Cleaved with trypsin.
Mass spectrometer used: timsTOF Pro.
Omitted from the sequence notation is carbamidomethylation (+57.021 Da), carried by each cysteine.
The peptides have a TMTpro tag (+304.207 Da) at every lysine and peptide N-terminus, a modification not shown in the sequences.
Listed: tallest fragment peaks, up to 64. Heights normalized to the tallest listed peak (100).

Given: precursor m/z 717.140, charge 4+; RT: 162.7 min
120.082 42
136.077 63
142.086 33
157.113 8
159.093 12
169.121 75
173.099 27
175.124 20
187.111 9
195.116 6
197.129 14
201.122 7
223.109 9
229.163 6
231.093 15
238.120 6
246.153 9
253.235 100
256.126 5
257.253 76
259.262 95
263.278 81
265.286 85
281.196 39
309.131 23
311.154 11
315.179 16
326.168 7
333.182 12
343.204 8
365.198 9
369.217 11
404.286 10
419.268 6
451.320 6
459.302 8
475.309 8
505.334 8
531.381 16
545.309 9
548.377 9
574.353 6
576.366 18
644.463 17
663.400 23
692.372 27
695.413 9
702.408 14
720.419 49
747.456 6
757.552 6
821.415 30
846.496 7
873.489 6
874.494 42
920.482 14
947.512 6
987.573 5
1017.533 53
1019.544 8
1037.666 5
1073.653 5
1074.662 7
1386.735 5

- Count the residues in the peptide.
  Number of residues: 26.

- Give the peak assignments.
  246.153 [y2 +AR]; 545.309 [y5 +AID]; 692.372 [y6 +F]; 821.415 [y7 +E]; 920.482 [y8 +V]; 1017.533 [y9 +P]; 404.286 [b1 +V]; 505.334 [b2 +T]; 576.366 [b3 +A]; 663.400 [b4 +S]; 720.419 [b5 +G]; 874.494 [b7 +PG]; 987.573 [b8 +L]; 702.408 [b5-H2O]; 548.377 [a3]; 846.496 [a7]; 326.168 [PVE internal]; 120.082 [F immonium]; 136.077 [Y immonium]

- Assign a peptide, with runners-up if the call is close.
  VTASGPGLSSYGVPASLPVEFAIDAR [firm]

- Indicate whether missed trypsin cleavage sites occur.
  No, none.

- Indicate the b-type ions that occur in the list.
  b1, b2, b3, b4, b5, b7 and b8.

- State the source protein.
  Filamin, beta (Flnb, G3HFM4), residues 1520 to 1545; number of other genes with the same peptide: 1.